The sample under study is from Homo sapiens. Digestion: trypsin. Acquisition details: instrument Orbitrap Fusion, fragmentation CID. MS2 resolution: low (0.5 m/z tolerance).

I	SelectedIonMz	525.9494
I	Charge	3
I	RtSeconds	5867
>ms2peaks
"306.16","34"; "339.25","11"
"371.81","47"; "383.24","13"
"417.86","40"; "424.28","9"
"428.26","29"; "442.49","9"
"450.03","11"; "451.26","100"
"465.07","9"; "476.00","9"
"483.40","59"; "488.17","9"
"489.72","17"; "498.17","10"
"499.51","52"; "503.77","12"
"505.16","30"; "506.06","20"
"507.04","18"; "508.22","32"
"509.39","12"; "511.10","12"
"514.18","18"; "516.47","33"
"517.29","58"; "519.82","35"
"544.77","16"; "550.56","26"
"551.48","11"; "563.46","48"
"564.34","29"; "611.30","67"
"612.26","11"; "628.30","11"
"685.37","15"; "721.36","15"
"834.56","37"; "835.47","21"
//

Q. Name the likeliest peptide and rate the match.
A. (tmtpro)-EESALMC(cam)K(tmtpro) (confidence 0.99)

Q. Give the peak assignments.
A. 451.26: y1; 611.30: y2; 483.40: b6(2+); 563.46: b7(2+); 371.81: y3(2+); 417.86: b5(2+); 834.56: b5; 306.16: y2(2+); 428.26: y4(2+); 835.47: b5 iso1; 721.36: b4; 612.26: y2 iso1

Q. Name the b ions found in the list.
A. b4, b5, b6 and b7.

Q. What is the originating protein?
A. Microtubule cross-linking factor 2 (MTCL2, O94964), residues 393 to 400.